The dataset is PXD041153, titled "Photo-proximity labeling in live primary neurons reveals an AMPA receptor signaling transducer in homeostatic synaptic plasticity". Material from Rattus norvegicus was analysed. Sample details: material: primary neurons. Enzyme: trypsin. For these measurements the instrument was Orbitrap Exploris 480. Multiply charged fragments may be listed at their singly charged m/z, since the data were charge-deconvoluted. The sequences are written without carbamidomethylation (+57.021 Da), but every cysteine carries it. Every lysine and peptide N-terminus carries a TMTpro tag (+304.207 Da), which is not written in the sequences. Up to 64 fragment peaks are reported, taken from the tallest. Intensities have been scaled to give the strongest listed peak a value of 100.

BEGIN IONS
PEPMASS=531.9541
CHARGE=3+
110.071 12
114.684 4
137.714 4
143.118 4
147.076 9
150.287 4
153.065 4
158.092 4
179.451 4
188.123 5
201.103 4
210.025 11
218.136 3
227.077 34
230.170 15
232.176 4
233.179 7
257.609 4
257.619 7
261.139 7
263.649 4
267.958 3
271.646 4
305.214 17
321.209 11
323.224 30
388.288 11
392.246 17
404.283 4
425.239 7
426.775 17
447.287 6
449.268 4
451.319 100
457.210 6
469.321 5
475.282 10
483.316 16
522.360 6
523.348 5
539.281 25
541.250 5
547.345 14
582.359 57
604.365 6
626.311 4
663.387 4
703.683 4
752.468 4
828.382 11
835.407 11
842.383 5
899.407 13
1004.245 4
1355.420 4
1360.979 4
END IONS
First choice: SM[Oxidation]STDGLMK, very strong, 99%
Elemental formula: C54[13C]14H118N12[15N]4O22S2; Theoretical neutral mass: 1592.8399 Da; Error: +0.4 ppm; Backbone bonds with an ion: 7 of 8; Order not fixed by the main ion series: T4-D5
Assigned peaks:
ion	m/z
cleaved tag	305.214
b1	392.246
y1	451.319
b2-CH4SO	475.282
b2	539.281
y2	582.359
b3	626.311
y4	752.468
b6-CH4SO	835.407
b5	842.383
b6	899.407